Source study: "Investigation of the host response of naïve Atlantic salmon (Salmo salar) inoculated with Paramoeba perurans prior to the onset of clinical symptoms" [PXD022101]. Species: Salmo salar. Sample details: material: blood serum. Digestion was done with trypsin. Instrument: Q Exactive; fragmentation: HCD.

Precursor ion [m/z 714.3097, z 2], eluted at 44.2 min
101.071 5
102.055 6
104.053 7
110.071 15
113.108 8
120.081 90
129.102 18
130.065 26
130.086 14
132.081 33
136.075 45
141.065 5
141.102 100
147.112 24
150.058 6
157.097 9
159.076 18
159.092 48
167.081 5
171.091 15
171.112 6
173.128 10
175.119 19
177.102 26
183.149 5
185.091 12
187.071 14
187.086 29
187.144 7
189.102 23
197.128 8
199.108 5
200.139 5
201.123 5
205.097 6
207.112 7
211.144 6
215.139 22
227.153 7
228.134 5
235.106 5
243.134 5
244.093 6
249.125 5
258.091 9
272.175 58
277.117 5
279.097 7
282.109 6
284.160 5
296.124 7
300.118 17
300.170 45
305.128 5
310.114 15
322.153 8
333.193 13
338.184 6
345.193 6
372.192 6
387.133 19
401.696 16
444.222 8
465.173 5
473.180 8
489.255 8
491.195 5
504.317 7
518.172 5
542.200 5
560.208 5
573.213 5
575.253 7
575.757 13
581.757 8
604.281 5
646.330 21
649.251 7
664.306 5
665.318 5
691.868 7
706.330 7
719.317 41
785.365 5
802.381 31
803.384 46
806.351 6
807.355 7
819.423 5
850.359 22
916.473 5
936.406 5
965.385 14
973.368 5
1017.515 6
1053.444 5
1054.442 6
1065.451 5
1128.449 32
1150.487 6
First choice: LWYDMPC(cam)EWK [almost certain, 99%]
Monoisotopic mass: 1426.6050 Da | Precursor error: -0.1 ppm | Backbone bonds with an ion: 7 of 9 | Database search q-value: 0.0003 | Measured neutral mass: 1426.605 Da | Residues whose order the peaks leave open: L1-W2, C7-E8
Peaks accounted for: Imm-E = 102.06, Imm-M = 104.05, y1-H2O = 129.10, y1-NH3 = 130.09, Imm-Y = 136.08, y1 = 147.11, Imm-W = 159.09, a2 = 272.18, b2 = 300.17, y2 = 333.19, PC(cam)E internal = 387.13, y3-H2O = 444.22, WYD internal = 465.17, MPC(cam)E internal = 518.17, PC(cam)EW internal = 573.21, y9-NH3++ = 649.25, y5 = 719.32, b6 = 806.35, y6 = 850.36, y7 = 965.39, y8 = 1128.45